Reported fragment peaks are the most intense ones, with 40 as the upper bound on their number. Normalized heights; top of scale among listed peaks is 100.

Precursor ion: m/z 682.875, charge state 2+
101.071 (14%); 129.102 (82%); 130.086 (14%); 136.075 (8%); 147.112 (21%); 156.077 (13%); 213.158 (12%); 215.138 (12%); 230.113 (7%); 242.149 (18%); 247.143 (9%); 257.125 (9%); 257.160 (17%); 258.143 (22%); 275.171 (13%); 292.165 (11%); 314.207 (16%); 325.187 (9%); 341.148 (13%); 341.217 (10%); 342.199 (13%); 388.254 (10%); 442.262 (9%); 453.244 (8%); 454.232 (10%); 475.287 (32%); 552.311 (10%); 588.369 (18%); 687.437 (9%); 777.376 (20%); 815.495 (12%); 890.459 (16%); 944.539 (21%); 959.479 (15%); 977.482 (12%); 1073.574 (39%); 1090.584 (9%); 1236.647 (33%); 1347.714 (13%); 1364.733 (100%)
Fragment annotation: [(147.112, "y1 +K"), (275.171, "y2 +Q"), (388.254, "y3 +L"), (475.287, "y4 +S"), (588.369, "y5 +L"), (687.437, "y6 +V"), (815.495, "y7 +Q"), (944.539, "y8 +E"), (1073.574, "y9 +E"), (1236.647, "y10 +Y"), (292.165, "b2 +KY"), (777.376, "b6"), (890.459, "b7 +L"), (977.482, "b8 +S"), (1090.584, "b9 +L"), (129.102, "y1-H2O"), (130.086, "y1-NH3"), (257.160, "y2-H2O"), (258.143, "y2-NH3"), (959.479, "b8-H2O"), (1364.733, "precursor"), (213.158, "int(VL)"), (242.149, "int(LQ)"), (314.207, "int(LSL)"), (341.217, "int(QVL)"), (442.262, "int(LSLQ)"), (101.071, "immonium Q"), (136.075, "immonium Y")]
Matches:
1. KYEEQVLSLQK 0.99
Calculated monoisotopic mass: 1363.7347 Da | Intensity explained: 83% | Bond coverage: 10 of 10 | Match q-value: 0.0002

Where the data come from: Cell line proteomes, deep-scale with peptide fractionation; LC-MS/MS on an Orbitrap Fusion Lumos; reanalysed with MaxQuant. Proteins were digested with trypsin. Which instrument? Orbitrap Fusion Lumos.